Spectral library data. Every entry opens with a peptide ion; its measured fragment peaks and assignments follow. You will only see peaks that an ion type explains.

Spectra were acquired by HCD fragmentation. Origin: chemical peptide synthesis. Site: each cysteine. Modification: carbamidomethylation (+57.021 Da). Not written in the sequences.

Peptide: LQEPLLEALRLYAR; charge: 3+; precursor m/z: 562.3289
<pre>
1200.7148 : 2.43 y10-NH3
1087.6243 : 5.75 y9-NH3
974.5425 : 8.89 y8-NH3
862.5270 : 1.35 y7
845.4970 : 7.10 y7-NH3
786.4474 : 6.81 y13^2+
777.9362 : 16.26 y13-NH3^2+
777.4484 : 1.73 y13-H2O^2+
774.4592 : 3.11 y6-NH3
722.4189 : 42.90 y12^2+
713.4132 : 12.78 y12-H2O^2+
661.3764 : 3.31 y5-NH3
657.8977 : 100.00 y11^2+
649.3859 : 5.14 y11-NH3^2+
648.8945 : 2.31 y11-H2O^2+
637.3922 : 1.45 internal PLLEAL
609.3709 : 9.25 y10^2+
552.8299 : 11.33 y9^2+
522.3020 : 3.60 y4
496.2878 : 5.80 y8^2+
453.2736 : 1.57 internal EPLL
438.9352 : 2.35 y11^3+
431.7656 : 9.01 y7^2+
409.2169 : 2.09 y3
371.1924 : 3.31 b3
258.1082 : 4.16 internal QE
246.1562 : 1.36 y2
242.1497 : 20.64 b2
240.0975 : 2.51 internal QE-H2O
230.1135 : 2.38 internal QE-CO
227.1746 : 1.24 internal LL
227.1030 : 1.21 internal EP
225.1231 : 9.40 b2-NH3
214.1550 : 1.80 a2
211.1438 : 7.73 internal PL
209.0922 : 1.27 internal EP-H2O
199.1801 : 1.82 internal LL-CO
199.1076 : 1.61 internal EP-CO
183.1490 : 9.24 internal PL-CO
175.1188 : 12.41 y1
136.0759 : 1.29 imm(Y)
112.0872 : 1.35 imm(R-NH3)
</pre>
Confidence: 0.99

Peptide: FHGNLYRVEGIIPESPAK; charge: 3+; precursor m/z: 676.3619
<pre>
1399.7543 : 2.97 b12
1286.6643 : 2.62 b11
911.5229 : 3.77 y9
871.9758 : 100.00 y16^2+
843.4640 : 7.68 y15^2+
813.4278 : 4.58 b14^2+
786.4433 : 3.34 y14^2+
729.9009 : 3.61 y13^2+
700.3771 : 14.45 b12^2+
670.6926 : 22.24 parent-NH3^3+
670.3632 : 12.25 parent-H2O^3+
643.8368 : 14.89 b11^2+
628.3311 : 18.67 y6
627.3397 : 48.01 y17^3+
587.2958 : 3.89 b10^2+
558.7827 : 4.59 b9^2+
402.2341 : 7.91 y4
342.1560 : 3.11 b3
315.2027 : 6.54 y3
285.1345 : 34.69 b2
257.1395 : 5.61 a2
147.1129 : 5.98 y1
136.0755 : 2.52 imm(Y)
130.0860 : 2.58 y1-NH3
129.1024 : 6.60 y1-H2O
120.0809 : 6.48 imm(F)
110.0711 : 2.78 imm(H)
</pre>
Confidence: 0.99

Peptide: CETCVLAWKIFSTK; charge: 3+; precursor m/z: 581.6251
<pre>
1192.7063 : 13.76 y10
1093.6410 : 36.29 y9
980.5562 : 50.29 y8
909.5181 : 51.21 y7
791.9141 : 10.25 y13^2+
783.4160 : 12.87 y13-H2O^2+ isotope
782.9124 : 9.31 y13-H2O^2+
727.3978 : 58.88 y12^2+
723.4387 : 52.57 y6
676.8731 : 30.04 y11^2+
650.2338 : 19.73 b5
632.2144 : 8.52 b5-H2O
595.3449 : 51.21 y5
575.6219 : 30.67 parent-H2O^3+
551.1562 : 11.98 b4
547.3259 : 24.47 y9^2+
533.1496 : 8.06 b4-H2O
490.7840 : 18.58 y8^2+
482.2584 : 37.45 y4
455.2614 : 12.38 y7^2+
391.1261 : 21.18 b3
373.1170 : 10.62 b3-H2O
362.2233 : 9.68 y6^2+
361.1530 : 25.95 internal TCV
335.1931 : 21.65 y3
315.1800 : 8.48 internal WK
290.0799 : 52.28 b2
262.0852 : 100.00 a2
260.1056 : 11.86 internal CV
248.1598 : 14.75 y2
232.1108 : 7.84 internal CV-CO
159.0914 : 40.18 y3-H2O^2+
147.1129 : 35.43 y1
133.0430 : 47.03 a1
130.0866 : 20.85 y1-NH3
129.1022 : 81.88 y1-H2O
120.0809 : 43.80 imm(F)
</pre>
Confidence: 0.99